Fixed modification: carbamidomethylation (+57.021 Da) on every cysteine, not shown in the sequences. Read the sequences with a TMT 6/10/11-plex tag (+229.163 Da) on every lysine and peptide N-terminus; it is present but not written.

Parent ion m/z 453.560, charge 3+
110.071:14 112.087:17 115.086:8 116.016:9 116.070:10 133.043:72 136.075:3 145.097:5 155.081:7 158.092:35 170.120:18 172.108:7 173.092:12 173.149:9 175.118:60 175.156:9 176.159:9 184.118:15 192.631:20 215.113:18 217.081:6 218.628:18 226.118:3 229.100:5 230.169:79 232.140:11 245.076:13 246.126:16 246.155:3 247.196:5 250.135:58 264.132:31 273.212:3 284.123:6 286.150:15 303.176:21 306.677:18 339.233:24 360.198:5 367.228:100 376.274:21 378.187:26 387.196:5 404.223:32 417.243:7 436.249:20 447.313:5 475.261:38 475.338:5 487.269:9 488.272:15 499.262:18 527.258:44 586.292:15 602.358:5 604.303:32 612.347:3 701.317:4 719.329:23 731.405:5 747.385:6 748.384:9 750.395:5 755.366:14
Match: HCLDEATAGR
Certainty: very strong
Bonds covered: 9 of 9; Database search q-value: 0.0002; Source protein: Protein kinase domain-containing protein (CHLRE_06g251050v5, A0A2K3DLY4); Protein positions: 511-520; Residues the ladder does not order: none
Assignments:
b1	367.23
cleaved tag	230.17
imm. C(cam)	133.04
y1	175.12
b2	527.26
y5	475.26
y1-NH3	158.09
y4	404.22
y6	604.30
b2++	264.13
b4++	378.19
a1	339.23
y7	719.33
y3	303.18
y2-NH3	215.11
a2	499.26
imm. R-NH3	112.09
y6-H2O	586.29
b1++	184.12
y3-NH3	286.15
imm. H	110.07
b4	755.37
int DE	245.08
int AT	173.09
y2	232.14
int AT-H2O	155.08
int DE-CO	217.08
int AT-CO	145.10
y4-NH3	387.20
y7-H2O	701.32
a3	612.35

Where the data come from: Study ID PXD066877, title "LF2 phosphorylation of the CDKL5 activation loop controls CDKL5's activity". Sample species: Chlamydomonas reinhardtii. Experimental condition: method: TMT 6-plex, Q Exactive Plus. Peptides were generated by digestion with trypsin. Spectra were acquired by HCD fragmentation.